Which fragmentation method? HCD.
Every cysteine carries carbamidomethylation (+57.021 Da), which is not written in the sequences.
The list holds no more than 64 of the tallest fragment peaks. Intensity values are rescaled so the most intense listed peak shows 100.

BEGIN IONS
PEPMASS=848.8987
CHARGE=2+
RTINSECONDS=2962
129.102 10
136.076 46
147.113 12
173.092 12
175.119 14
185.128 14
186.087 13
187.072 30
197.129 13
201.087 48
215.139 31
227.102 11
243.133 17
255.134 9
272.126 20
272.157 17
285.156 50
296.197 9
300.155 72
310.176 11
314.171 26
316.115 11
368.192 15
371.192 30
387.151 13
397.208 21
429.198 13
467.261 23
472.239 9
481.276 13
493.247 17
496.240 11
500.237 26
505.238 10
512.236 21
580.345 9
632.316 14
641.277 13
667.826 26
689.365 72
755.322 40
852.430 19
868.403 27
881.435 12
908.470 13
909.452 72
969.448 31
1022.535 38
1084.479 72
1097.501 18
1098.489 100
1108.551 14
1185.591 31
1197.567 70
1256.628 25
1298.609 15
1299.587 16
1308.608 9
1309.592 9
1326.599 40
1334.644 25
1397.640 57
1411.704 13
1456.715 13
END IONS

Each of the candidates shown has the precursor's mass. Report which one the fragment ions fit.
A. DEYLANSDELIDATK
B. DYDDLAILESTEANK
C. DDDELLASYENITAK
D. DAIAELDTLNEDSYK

Best fit: D

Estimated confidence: 0.99
Fragment ions: 147.113 (y1 +K) | 310.176 (y2 +Y) | 397.208 (y3 +S) | 512.236 (y4 +D) | 641.277 (y5 +E) | 755.322 (y6 +N) | 868.403 (y7 +L) | 969.448 (y8 +T) | 1084.479 (y9 +D) | 1197.567 (y10 +L) | 1326.599 (y11 +E) | 1397.640 (y12 +A) | 187.072 (b2 +DA) | 300.155 (b3 +I) | 371.192 (b4 +A) | 500.237 (b5 +E) | 129.102 (y1-H2O) | 272.157 (a3) | 472.239 (a5) | 173.092 (internal AE-CO) | 185.128 (internal AI) | 197.129 (internal TL-H2O) | 201.087 (internal AE) | 215.139 (internal TL) | 243.133 (internal EL) | 314.171 (internal IAE) | 429.198 (internal AELD) | 136.076 (Y immonium)